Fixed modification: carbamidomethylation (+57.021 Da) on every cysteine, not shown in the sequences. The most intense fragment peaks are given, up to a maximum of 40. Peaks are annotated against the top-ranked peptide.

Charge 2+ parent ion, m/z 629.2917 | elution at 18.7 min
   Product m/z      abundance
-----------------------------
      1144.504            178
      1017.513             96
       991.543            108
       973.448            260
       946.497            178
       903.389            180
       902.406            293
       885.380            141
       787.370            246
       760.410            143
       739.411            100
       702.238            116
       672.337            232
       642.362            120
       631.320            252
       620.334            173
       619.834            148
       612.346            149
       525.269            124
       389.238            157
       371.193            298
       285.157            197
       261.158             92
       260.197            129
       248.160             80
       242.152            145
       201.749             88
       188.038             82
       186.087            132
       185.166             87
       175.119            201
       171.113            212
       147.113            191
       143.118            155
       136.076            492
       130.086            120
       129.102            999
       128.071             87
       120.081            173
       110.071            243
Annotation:
y1: 147.11
y2: 248.16
y4: 525.27
y5: 672.34
y6: 787.37
y7: 902.41
y10: 1144.50
b2: 171.11
b3: 285.16
y1-H2O: 129.10
y1-NH3: 130.09
y7-NH3: 885.38
a2: 143.12
Imm-F: 120.08
Imm-Y: 136.08
Call: LGNADN[Deamidated]FNYTK - 0.98
Chemical formula: C55H80N14O20 | Calculated mass: 1256.5673 Da | Protein match: Unconventional myosin-Va (MYO5A, Q9Y4I1) | Protein positions: 279-289 | Neutral mass: 1256.569 Da

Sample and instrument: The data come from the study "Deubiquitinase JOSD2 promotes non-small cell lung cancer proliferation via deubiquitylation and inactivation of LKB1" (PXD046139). Species sampled: Homo sapiens. Sample conditions: material: cell lysate affinity pull-down. Digest: trypsin. Tandem mass spectra were obtained on Q Exactive Plus by means of HCD fragmentation.